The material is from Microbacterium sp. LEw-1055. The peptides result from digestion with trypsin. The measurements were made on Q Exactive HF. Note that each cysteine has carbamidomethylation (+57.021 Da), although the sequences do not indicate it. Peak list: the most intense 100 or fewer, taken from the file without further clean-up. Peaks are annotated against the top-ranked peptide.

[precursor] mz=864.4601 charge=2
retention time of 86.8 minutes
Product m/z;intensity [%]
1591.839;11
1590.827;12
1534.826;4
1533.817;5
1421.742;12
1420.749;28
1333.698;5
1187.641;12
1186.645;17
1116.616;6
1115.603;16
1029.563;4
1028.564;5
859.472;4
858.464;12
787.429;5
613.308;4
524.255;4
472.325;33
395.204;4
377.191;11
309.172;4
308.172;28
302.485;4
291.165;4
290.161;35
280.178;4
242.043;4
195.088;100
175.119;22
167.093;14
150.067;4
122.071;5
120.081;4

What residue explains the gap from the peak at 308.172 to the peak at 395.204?
A difference of 87.032 is observed; it matches serine (S), residue mass 87.032.

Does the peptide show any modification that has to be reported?
No modifications to list.

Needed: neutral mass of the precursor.
Result 1726.906 Da; calc: (m/z − 1.00728) × 2.

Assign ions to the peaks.
175.119 = y1 +R, 472.325 = y4 +ALL, 787.429 = y7 +AED, 858.464 = y8 +A, 1028.564 = y10 +GL, 1115.603 = y11 +S, 1186.645 = y12 +A, 1333.698 = y13 +F, 1420.749 = y14 +S, 1533.817 = y15 +I, 1590.827 = y16 +G, 195.088 = b2 +HG, 308.172 = b3 +I, 395.204 = b4 +S, 613.308 = b6 +FA, 290.161 = b3-H2O, 377.191 = b4-H2O, 524.255 = b5-H2O, 167.093 = a2, 280.178 = a3, 120.081 = imm(F), 291.165 = b3-H2O 13C, 309.172 = b3 13C, 859.472 = y8 13C, 1029.563 = y10 13C, 1116.616 = y11 13C, 1187.641 = y12 13C, 1421.742 = y14 13C, 1534.826 = y15 13C, 1591.839 = y16 13C

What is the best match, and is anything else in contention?
HGISFASGLAAEDALLR
Confidence: 99%